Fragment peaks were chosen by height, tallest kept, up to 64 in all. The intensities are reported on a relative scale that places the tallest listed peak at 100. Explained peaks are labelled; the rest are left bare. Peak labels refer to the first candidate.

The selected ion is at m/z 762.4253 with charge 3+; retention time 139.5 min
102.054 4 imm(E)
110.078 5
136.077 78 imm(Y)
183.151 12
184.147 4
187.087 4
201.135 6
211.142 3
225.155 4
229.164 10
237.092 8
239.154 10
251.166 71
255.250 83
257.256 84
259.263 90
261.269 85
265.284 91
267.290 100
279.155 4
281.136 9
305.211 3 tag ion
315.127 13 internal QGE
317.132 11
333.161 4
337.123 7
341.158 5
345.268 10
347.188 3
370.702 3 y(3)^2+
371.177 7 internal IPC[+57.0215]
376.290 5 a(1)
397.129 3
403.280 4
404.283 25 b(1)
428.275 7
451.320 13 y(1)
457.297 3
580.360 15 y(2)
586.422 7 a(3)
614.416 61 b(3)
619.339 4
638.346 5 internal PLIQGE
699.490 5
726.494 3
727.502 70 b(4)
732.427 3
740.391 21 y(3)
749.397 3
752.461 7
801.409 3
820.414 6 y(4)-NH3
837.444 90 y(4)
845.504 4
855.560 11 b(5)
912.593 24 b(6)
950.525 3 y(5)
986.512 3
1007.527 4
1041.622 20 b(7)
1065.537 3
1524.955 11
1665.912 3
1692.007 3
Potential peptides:
1. [+304.2071]-VPLIQGEYMIPC[+57.0215]EK[+304.2071] | 99%
Chemical formula: C91[13C]14H171N19[15N]4O28S2
Theoretical neutral mass: 2284.2456 Da
Mass error: +3.7 ppm
Explained intensity: 38%
Source protein: Cathepsin D (Ctsd, G3I4W7)
Precursor neutral mass: 2284.254 Da
Peptide ends: one end was not made by the enzyme
Order taken from the database: P2-L3, Y8-M9

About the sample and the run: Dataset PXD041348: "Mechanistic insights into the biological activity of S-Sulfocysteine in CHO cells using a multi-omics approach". The sample is from Cricetulus griseus. The sample: run type: fraction series; strain: CHO-K1 GS; material: cells; extract: tryptic peptides, high pH reversed-phase fraction; fraction: fraction 3. The proteins underwent trypsin digestion. Source instrument: timsTOF Pro.